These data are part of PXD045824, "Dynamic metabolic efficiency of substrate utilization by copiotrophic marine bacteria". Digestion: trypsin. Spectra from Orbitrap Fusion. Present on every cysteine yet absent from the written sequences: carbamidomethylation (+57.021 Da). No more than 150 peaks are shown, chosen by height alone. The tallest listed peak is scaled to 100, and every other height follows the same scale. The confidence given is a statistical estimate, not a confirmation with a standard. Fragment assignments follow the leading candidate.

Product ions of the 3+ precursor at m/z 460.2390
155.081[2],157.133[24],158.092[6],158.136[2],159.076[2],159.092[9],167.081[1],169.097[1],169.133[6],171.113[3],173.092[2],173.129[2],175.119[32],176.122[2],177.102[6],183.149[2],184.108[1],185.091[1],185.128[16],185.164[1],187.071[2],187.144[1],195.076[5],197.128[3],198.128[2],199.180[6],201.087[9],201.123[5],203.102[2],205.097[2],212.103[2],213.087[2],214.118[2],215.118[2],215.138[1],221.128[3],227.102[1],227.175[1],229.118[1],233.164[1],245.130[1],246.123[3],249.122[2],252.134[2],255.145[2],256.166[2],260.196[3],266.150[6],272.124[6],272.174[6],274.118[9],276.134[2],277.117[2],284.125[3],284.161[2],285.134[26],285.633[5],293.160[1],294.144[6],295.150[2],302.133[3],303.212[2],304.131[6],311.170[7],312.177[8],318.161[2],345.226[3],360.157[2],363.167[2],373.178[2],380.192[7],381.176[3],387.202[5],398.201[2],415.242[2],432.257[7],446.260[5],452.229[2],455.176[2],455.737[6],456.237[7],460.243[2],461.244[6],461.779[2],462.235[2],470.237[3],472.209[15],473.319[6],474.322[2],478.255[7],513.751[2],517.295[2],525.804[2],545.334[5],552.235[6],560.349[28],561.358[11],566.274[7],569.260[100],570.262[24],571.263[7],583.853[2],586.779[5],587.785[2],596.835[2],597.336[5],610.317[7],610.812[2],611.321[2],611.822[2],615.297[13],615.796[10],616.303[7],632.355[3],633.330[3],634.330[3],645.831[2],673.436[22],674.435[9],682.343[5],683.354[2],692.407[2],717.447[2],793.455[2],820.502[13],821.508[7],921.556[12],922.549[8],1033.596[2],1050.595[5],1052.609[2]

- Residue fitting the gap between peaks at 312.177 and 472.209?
  The distance between the peaks is 160.032, which fits the residue mass of cysteine (C) with carbamidomethylation, 160.031.

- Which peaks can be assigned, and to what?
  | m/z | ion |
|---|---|
| 158.092 | y1-NH3 |
| 159.092 | Imm-W |
| 175.119 | y1 |
| 176.122 | y1 iso1 |
| 184.108 | a2 |
| 195.076 | b2-NH3 |
| 212.103 | b2 |
| 266.150 | internal PVS-H2O |
| 284.161 | internal PVS |
| 285.134 | y4^2 |
| 285.633 | y4^2 iso1 |
| 293.160 | b3-H2O |
| 294.144 | b3-NH3 |
| 295.150 | b3-NH3 iso1 |
| 311.170 | b3 |
| 312.177 | y2 |
| 380.192 | b4-H2O |
| 381.176 | b4-NH3 |
| 387.202 | internal SWL |
| 398.201 | b4 |
| 455.176 | y3-NH3 |
| 470.237 | internal PVSW |
| 472.209 | y3 |
| 552.235 | y4-NH3 |
| 566.274 | b5-H2O |
| 569.260 | y4 |
| 570.262 | y4 iso1 |
| 571.263 | y4 iso2 |
| 682.343 | y5 |

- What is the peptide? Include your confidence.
  #1 NPVSWLIPCHR (prob. 0.99)
Apparently also in the isolation window: LAAAETFLSGLRK [z=3] - b2 185.128, b3 256.166, y2 303.212, y4 473.319, y5 560.349, y6 673.436, y7 820.502, y9 1050.595